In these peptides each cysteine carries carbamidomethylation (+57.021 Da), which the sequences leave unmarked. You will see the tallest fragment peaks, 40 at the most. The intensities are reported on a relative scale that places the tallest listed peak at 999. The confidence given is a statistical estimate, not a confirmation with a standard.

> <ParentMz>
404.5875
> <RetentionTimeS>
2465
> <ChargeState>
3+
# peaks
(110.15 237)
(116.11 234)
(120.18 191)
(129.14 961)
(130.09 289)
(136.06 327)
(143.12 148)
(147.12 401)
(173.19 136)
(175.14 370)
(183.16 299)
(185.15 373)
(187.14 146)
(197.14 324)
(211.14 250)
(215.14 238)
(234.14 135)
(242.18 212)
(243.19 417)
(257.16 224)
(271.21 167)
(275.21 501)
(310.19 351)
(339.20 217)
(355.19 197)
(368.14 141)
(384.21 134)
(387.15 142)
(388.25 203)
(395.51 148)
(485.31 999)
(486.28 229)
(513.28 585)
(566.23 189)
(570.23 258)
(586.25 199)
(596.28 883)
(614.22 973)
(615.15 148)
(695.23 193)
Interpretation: NRLETLPLKK
Match probability: 0.99
Calculated mass: 1210.7398 Da
Error: +0.8 ppm
Cleavages seen: 8 of 9
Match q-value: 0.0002
Observed mass: 1210.741 Da
Stretches of unproven order: N1-R2
Peak identities: y1 +K (147.12) | y2 +K (275.21) | y3 +L (388.25) | y4 +P (485.31) | b2 +NR (271.21) | b2(2+) (136.06) | b3 +L (384.21) | b4 +E (513.28) | b5 +T (614.22) | y1-H2O (129.14) | a2 or y4(2+) (243.19) | y2-H2O or b4(2+) (257.16) | y4+i (486.28) | b5+i (615.15)

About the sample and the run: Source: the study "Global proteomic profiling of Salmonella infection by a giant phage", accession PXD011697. The biological source of the sample is Salmonella phage SPN3US. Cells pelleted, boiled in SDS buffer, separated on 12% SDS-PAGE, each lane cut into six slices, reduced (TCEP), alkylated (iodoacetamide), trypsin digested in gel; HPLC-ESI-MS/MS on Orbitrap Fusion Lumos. Recorded for this sample: material: cells; medium: M9CA medium with glucose. The enzyme used for digestion was trypsin. The data come from Orbitrap Fusion Lumos. Fragments were measured at unit resolution, so match them within 0.5 m/z.